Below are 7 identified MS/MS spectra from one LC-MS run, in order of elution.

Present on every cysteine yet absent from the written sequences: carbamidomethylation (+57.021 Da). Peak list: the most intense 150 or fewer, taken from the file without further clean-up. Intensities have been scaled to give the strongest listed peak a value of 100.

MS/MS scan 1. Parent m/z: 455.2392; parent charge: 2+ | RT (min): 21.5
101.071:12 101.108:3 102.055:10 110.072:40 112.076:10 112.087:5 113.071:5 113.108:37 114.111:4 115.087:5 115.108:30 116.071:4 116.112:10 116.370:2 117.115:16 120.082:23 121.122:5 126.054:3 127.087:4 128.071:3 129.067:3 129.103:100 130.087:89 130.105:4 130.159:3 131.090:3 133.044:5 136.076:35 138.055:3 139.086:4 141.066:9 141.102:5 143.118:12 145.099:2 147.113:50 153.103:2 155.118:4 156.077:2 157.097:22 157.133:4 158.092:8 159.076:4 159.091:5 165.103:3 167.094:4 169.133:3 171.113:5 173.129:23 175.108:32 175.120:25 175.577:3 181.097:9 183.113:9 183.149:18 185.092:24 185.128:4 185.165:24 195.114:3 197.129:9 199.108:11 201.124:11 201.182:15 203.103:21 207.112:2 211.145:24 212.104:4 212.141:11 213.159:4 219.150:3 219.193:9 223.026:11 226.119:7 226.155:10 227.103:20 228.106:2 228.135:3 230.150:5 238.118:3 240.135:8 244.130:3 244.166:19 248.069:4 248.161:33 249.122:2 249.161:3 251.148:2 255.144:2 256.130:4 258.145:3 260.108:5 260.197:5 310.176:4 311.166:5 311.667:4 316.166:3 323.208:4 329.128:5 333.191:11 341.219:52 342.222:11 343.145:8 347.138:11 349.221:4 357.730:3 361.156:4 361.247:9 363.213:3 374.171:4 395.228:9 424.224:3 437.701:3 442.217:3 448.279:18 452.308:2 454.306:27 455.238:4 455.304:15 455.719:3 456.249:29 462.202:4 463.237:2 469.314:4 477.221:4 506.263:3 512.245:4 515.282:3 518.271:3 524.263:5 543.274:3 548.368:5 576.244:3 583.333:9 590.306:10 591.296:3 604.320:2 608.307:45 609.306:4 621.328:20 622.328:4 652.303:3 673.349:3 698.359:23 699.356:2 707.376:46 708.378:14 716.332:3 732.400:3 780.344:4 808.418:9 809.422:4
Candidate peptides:
* TTVCSITK, 0.99
Assigned peaks:
ion	m/z
y1	147.113
y2	248.161
y3	361.247
y4	448.279
y5	608.307
y6	707.376
y7	808.418
b2	203.103
b4	462.202
y1-H2O	129.103
y1-NH3	130.087
y2-H2O	230.150
b2-H2O	185.092
a2	175.108
prec++	455.238
internal VCS-H2O	329.128
internal TVC-H2O	343.145
internal VCS	347.138
internal TVC	361.156
imm(K)	101.108
imm(C(cam))	133.044
y1-H2O isotope	130.105
y1-NH3 isotope	131.090
y5 isotope	609.306
y6 isotope	708.378
y7 isotope	809.422

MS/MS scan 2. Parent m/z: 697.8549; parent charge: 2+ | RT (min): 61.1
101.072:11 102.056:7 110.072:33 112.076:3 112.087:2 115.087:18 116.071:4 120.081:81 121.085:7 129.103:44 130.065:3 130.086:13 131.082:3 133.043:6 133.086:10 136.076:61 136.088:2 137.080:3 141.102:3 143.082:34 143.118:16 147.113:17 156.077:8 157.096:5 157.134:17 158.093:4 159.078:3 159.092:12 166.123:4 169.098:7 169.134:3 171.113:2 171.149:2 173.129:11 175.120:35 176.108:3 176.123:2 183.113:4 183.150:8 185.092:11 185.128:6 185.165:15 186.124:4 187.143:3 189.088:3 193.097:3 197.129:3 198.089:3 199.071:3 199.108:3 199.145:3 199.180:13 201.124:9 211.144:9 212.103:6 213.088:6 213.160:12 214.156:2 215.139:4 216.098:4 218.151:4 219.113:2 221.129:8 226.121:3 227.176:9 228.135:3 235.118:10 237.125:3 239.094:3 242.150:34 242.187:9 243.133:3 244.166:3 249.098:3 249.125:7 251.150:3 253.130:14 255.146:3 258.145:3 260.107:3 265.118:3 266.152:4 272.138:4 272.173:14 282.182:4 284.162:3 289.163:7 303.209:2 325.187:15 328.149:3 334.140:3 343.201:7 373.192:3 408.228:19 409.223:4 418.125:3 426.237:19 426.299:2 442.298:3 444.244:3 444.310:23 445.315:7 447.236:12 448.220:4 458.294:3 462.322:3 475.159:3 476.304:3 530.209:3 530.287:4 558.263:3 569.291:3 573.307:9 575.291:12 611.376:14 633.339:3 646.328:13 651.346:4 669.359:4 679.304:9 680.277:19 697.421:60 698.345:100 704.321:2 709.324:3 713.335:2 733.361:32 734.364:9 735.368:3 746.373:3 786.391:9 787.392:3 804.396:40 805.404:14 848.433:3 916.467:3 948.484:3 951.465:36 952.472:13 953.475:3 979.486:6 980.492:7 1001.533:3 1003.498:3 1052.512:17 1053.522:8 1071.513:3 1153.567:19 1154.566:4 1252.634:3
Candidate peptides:
* (carb)-VVTTFASAQGTGGR, 0.99
Assigned peaks:
ion	m/z
y1	175.120
y3	289.163
y5	447.236
y6	575.291
y7	646.328
y8	733.361
y9	804.396
y10	951.465
y11	1052.512
y12	1153.567
y13	1252.634
b1	143.082
b2	242.150
b3	343.201
b4	444.244
b9	948.484
y1-NH3	158.093
y3-NH3	272.138
y6-NH3	558.263
y9-H2O	786.391
b3-H2O	325.187
b4-H2O	426.237
b5-H2O	573.307
a1	115.087
a2	214.156
internal AS-CO	131.082
internal AS	159.078
internal VT-CO	173.129
internal VT-H2O	183.113
internal GTG-H2O	198.089
internal VT	201.124
internal GTG	216.098
internal FA	219.113
internal TF-CO	221.129
internal TF	249.125
imm(Q)	101.072
imm(R-NH3)	112.087
imm(F)	120.081
imm(F) isotope	121.085
y1 isotope	176.123
y8 isotope	734.364
y8 2nd isotope	735.368
y9-H2O isotope	787.392
y9 isotope	805.404
y10 isotope	952.472
y10 2nd isotope	953.475
y11 isotope	1053.522
y12 isotope	1154.566

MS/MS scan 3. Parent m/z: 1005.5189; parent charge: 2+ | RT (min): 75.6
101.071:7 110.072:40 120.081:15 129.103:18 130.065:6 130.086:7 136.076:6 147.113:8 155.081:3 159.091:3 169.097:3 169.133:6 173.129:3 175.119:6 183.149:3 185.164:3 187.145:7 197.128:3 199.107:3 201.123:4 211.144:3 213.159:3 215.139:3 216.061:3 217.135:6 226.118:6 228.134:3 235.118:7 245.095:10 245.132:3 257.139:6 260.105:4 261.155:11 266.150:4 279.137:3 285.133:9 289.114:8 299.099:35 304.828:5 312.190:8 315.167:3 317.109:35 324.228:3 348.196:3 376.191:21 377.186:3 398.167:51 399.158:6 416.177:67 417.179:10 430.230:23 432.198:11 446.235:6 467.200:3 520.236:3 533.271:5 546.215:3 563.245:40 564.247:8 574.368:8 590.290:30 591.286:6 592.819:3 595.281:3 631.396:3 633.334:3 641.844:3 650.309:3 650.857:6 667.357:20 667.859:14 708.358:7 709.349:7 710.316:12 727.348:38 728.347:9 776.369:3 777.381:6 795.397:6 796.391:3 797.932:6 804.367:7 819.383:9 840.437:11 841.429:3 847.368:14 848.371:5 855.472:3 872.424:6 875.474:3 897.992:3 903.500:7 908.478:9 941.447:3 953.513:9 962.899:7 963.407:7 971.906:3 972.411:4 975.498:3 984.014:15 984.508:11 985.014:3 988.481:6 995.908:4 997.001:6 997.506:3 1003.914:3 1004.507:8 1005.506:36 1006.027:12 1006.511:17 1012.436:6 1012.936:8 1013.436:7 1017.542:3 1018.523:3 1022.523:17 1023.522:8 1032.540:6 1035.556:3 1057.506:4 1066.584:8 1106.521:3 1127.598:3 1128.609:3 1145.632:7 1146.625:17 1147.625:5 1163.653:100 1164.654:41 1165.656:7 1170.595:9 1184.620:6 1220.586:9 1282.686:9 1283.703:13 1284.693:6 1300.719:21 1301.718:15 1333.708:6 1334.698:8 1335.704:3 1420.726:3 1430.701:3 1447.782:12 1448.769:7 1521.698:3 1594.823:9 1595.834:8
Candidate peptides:
* (carb)-GDTVFFHPLLIHGSGQNK, 0.99
Assigned peaks:
ion	m/z
y1	147.113
y2	261.155
y4	446.235
y5	533.271
y6	590.290
y7	727.348
y8	840.437
y9	953.513
y10	1066.584
y11	1163.653
y12	1300.719
y12++	650.857
y13	1447.782
y14	1594.823
y14++	797.932
y16++	897.992
b2	216.061
b3	317.109
b4	416.177
b5	563.245
b6	710.316
b7	847.368
b9	1057.506
b10	1170.595
b12	1420.726
y1-H2O	129.103
y1-NH3	130.086
y7-H2O	709.349
y11-H2O	1145.632
y11-NH3	1146.625
y12-H2O	1282.686
y12-H2O++	641.844
b3-H2O	299.099
b4-H2O	398.167
b11-H2O++	633.334
a3	289.114
a7	819.383
prec-NH3++	997.001
prec++	1005.506
internal TV-CO	173.129
internal PL-CO	183.149
internal TV	201.123
internal PL	211.144
internal HP	235.118
internal FH-CO	257.139
internal FH	285.133
internal PLL	324.228
internal PLLIH	574.368
internal PLLIHG	631.396
imm(Q)	101.071
imm(H)	110.072
imm(F)	120.081
b4 isotope	417.179
b5 isotope	564.247
y7 isotope	728.347
b7 isotope	848.371
prec-NH3++ isotope	997.506
y11-NH3 isotope	1147.625
y11 isotope	1164.654
y11 2nd isotope	1165.656
y12 isotope	1301.718
y14 isotope	1595.834

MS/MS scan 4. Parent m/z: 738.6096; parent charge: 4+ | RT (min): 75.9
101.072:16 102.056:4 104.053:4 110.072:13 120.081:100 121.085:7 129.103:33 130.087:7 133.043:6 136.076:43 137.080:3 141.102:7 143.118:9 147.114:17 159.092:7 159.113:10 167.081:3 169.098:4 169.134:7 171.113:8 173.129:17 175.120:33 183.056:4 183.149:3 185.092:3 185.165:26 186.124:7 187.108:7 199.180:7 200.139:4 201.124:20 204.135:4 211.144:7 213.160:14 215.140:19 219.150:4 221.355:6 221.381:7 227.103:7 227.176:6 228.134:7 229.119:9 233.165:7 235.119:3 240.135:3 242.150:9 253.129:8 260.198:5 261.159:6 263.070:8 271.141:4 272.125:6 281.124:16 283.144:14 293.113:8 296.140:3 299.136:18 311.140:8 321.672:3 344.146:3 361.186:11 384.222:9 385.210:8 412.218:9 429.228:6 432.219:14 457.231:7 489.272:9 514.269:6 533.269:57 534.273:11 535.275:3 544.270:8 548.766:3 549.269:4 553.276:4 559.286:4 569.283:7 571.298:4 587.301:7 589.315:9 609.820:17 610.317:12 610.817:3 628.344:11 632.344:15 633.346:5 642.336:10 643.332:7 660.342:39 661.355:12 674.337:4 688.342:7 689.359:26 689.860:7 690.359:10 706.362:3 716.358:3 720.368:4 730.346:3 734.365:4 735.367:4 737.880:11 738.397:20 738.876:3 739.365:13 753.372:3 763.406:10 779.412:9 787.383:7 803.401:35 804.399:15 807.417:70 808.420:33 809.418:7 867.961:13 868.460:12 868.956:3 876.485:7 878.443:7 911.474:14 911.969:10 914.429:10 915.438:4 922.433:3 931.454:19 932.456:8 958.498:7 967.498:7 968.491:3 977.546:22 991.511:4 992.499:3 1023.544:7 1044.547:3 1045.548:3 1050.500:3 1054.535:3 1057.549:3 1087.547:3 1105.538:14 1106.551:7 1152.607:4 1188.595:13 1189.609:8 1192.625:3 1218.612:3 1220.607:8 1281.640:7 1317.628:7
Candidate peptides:
* (ac)-M(ox)HPALSAFPSNIFYEGSLQNGVTAADR, 0.90
Assigned peaks:
ion	m/z
y1	175.120
y3	361.186
y4	432.219
y5	533.269
y6	632.344
y7	689.359
y8	803.401
y9	931.454
y10	1044.547
y12	1188.595
y13	1317.628
b10++	549.269
y9-NH3	914.429
y9-H2O++	457.231
y10-NH3++	514.269
y23-NH3++	1220.607
internal NGV	271.141
internal PSN-H2O	281.124
internal PSN	299.136
internal PSNI	412.218
internal PSNIF	559.286
imm(Q)	101.072
imm(E)	102.056
imm(M)	104.053
imm(H)	110.072
imm(F)	120.081
imm(Y)	136.076
imm(F) isotope	121.085
imm(Y) isotope	137.080
y5 isotope	534.273
y5 2nd isotope	535.275
y6 isotope	633.346
y7 isotope	690.359
y8 isotope	804.399
y9-NH3 isotope	915.438
y9 isotope	932.456
y10 isotope	1045.548

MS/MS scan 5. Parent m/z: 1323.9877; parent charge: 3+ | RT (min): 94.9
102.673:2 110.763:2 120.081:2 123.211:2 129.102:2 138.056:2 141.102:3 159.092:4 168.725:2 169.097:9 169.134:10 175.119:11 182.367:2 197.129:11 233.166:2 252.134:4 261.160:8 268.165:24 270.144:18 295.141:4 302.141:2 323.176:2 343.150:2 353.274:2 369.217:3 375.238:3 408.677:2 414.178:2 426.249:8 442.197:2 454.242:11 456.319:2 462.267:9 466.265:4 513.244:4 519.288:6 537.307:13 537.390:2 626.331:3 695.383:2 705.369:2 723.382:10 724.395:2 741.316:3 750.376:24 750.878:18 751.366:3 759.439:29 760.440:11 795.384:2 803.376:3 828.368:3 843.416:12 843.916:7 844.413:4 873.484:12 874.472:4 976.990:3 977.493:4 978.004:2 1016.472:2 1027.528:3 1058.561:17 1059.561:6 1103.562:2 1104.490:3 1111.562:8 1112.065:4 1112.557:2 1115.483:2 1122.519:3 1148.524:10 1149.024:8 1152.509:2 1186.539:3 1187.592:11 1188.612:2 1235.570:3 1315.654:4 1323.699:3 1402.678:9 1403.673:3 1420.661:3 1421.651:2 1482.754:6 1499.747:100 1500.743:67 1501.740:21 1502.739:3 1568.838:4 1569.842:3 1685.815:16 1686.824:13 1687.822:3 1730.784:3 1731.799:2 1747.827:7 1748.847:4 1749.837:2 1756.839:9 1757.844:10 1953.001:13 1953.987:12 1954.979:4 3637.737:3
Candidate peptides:
* LFATEATSDWLNANNVPATPVAWPSQEGQNPSLSSIR at M+1, 0.90
Assigned peaks:
ion	m/z
y1	175.119
y3	375.238
y4	462.267
y7	759.439
y8	873.484
y10	1058.561
y11	1187.592
y12	1315.654
y13	1402.678
y14	1499.747
y14++	750.376
y15	1685.815
y15++	843.416
y16	1756.839
y18	1953.001
y18++	976.990
y19++	1027.528
y21++	1111.562
y34	3637.737
b2	261.160
b10	1122.519
b11	1235.570
b13	1420.661
b16	1747.827
y6-NH3++	323.176
b10-H2O	1104.490
b16-NH3	1730.784
a2	233.166
internal PA-CO	141.102
internal PA	169.097
internal VP-CO	169.134
internal VP	197.129
internal PAT-H2O	252.134
internal VPA	268.165
internal PAT	270.144
internal PVAW	454.242
internal PATPV	466.265
internal PATPVA	537.307
imm(F)	120.081
imm(W)	159.092
y14++ isotope	750.878
y7 isotope	760.440
y15++ isotope	843.916
y15++ 2nd isotope	844.413
y18++ isotope	977.493
y10 isotope	1059.561
y21++ isotope	1112.065
y21++ 2nd isotope	1112.557
y13 isotope	1403.673
y14 isotope	1500.743
y14 2nd isotope	1501.740
y14 3rd isotope	1502.739
y15 isotope	1686.824
y15 2nd isotope	1687.822
b16-NH3 isotope	1731.799
y16 isotope	1757.844

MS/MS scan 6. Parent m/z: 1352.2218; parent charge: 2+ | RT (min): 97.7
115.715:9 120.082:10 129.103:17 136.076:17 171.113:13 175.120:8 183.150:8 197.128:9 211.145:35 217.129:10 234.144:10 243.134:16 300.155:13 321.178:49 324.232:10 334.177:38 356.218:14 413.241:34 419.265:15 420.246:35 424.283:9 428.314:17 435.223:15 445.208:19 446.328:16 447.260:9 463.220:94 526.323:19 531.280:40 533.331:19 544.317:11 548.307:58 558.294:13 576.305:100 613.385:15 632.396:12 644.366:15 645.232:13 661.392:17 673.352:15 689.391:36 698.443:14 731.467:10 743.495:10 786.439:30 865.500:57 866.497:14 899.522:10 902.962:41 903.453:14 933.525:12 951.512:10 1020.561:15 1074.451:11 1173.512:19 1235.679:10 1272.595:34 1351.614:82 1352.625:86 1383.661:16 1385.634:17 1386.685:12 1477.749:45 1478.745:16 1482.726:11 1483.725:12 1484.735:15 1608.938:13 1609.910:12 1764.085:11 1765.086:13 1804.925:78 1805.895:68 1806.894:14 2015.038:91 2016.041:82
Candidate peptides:
* YGIEILPLPVMGGQSQSSDVVIVSSK, 0.99
Assigned peaks:
ion	m/z
y2	234.144
y3	321.178
y4	420.246
y5	533.331
y6	632.396
y7	731.467
y9	933.525
y10	1020.561
y15	1477.749
y18	1804.925
y18++	902.962
y20	2015.038
b3	334.177
b4	463.220
b5	576.305
b6	689.391
b7	786.439
b8	899.522
y1-H2O	129.103
y13-H2O++	673.352
b4-H2O	445.208
b5-H2O	558.294
a4	435.223
a5	548.307
a6	661.392
internal GI	171.113
internal LP-CO	183.150
internal PV	197.128
internal LP	211.145
internal IE	243.134
internal GIE	300.155
internal IEI	356.218
internal GIEI	413.241
imm(Y)	136.076
y15 isotope	1478.745
y20 isotope	2016.041

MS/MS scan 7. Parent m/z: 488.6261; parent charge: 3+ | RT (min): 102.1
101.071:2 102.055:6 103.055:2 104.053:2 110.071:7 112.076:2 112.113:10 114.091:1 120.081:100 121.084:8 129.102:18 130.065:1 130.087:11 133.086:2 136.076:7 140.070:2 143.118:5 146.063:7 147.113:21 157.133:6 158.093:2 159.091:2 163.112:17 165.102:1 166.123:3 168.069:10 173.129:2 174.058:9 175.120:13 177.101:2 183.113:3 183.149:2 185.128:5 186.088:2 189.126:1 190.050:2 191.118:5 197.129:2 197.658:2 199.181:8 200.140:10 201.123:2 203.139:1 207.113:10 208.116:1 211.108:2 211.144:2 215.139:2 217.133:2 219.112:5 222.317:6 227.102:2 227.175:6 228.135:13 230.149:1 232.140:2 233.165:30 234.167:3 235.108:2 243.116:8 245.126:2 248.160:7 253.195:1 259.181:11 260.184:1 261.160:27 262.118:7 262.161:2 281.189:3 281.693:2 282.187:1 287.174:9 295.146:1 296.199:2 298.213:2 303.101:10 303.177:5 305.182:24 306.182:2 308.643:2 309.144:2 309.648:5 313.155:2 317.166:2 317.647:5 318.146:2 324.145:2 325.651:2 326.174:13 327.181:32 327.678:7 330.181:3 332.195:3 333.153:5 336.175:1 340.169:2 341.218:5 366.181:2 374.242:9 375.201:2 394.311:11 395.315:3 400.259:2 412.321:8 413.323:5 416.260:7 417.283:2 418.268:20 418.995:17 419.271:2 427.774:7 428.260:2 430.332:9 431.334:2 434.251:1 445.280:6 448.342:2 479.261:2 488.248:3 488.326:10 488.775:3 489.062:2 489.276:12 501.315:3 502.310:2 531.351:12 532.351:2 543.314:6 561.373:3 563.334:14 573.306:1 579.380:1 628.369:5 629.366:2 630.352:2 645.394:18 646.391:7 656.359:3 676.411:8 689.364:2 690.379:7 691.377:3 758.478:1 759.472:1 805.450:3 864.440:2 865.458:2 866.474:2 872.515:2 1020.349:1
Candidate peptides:
* FLIAFNINLLGTK, 0.99
Assigned peaks:
ion	m/z
y1	147.113
y2	248.160
y3	305.182
y4	418.268
y5	531.351
y6	645.394
y7	758.478
y8	872.515
b2	261.160
b3	374.242
b4	445.280
y1-H2O	129.102
y1-NH3	130.087
y2-H2O	230.149
y3-H2O	287.174
y4-H2O	400.259
y4-NH3++	201.123
y6-NH3	628.369
b6-NH3	689.364
a2	233.165
internal LIA	298.213
internal IAF	332.195
internal INL	341.218
internal FNI	375.201
imm(F)	120.081
imm(F) isotope	121.084
a2 isotope	234.167
b2 isotope	262.161
y3 isotope	306.182
y4 isotope	419.271
y5 isotope	532.351
y6-NH3 isotope	629.366

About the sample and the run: The biological material was derived from Homo sapiens. Sample details: material: liver tissue; method: LC-MS/MS, Q Exactive HF. The protease used was trypsin. These are HCD spectra.